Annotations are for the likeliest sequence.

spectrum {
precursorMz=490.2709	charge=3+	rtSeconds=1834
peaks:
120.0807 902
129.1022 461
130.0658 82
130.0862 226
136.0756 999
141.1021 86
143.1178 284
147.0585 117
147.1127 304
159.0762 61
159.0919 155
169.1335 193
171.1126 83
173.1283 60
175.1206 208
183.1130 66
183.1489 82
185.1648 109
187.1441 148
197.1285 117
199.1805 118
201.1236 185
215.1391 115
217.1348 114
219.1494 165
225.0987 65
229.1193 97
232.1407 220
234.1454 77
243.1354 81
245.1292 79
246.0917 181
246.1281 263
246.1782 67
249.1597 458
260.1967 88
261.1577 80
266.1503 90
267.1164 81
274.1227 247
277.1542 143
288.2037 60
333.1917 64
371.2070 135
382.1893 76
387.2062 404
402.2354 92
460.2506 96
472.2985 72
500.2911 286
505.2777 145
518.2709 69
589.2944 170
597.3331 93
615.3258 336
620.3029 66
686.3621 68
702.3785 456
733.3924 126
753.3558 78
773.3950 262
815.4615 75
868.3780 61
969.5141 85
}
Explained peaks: 147.1127: y1, 234.1454: y2, 371.2070: y3, 518.2709: y4, 615.3258: y5, 686.3621: y6, 773.3950: y7, 969.5141: y9, 274.1227: b2, 387.2062: b3, 500.2911: b4, 129.1022: y1-H2O, 130.0862: y1-NH3, 147.0585: a1, 246.1281: a2, 472.2985: a4, 382.1893: int. PFH, 120.0807: Imm-F
Sequence: C(+71.04)VILPVSAPFHSK 75%
Neutral mass: 1467.791 Da

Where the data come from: The sample was digested using trypsin. Spectra were recorded on Q Exactive HF using HCD fragmentation.